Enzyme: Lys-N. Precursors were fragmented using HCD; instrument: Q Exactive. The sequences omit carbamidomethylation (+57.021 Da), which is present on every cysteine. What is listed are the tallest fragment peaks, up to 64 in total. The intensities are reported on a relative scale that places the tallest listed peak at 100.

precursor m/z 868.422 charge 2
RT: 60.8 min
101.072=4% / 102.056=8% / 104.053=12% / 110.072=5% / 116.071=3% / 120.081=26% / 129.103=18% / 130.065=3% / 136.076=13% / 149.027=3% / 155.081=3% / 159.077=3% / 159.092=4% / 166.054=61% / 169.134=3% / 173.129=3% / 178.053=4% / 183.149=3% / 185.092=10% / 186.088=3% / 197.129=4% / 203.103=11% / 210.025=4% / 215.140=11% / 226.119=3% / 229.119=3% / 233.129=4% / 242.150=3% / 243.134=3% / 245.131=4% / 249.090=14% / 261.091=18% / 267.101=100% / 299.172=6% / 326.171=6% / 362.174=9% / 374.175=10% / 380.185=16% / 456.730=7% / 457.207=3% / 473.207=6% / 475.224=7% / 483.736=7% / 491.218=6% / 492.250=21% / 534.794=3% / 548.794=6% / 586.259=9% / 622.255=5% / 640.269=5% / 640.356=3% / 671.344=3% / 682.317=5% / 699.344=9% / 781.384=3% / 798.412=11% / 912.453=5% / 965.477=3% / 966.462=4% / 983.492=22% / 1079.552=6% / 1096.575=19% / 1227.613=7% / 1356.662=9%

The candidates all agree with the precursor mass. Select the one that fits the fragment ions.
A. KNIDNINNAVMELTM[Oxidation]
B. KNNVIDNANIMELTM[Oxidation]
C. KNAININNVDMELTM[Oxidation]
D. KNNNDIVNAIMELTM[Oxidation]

Answer: D (KNNNDIVNAIMELTM[Oxidation]). Matched ions (b and y): 8 for A, 11 for B, 8 for C and 15 for D.

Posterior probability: 99%
Fragment annotation: 166.054 = y1 | 267.101 = y2 | 380.185 = y3 | 640.269 = y5 | 586.259 = b5 | 699.344 = b6 | 798.412 = b7 | 912.453 = b8 | 456.730 = b8^2 | 983.492 = b9 | 492.250 = b9^2 | 1096.575 = b10 | 548.794 = b10^2 | 1227.613 = b11 | 1356.662 = b12 | 203.103 = y2-CH4SO | 249.090 = y2-H2O | 362.174 = y3-H2O | 491.218 = y4-H2O | 622.255 = y5-H2O | 226.119 = b2-NH3 | 682.317 = b6-NH3 | 781.384 = b7-NH3 | 965.477 = b9-H2O | 966.462 = b9-NH3 | 483.736 = b9-NH3^2 | 1079.552 = b10-NH3 | 671.344 = a6 | 186.088 = internal-NA | 197.129 = internal-LT-H2O | 215.140 = internal-LT | 229.119 = internal-DI | 243.134 = internal-EL | 245.131 = internal-IM | 261.091 = internal-ME | 299.172 = internal-NAI | 374.175 = internal-IME | 457.207 = internal-NNDI | 475.224 = internal-MELT | 102.056 = immonium E | 104.053 = immonium M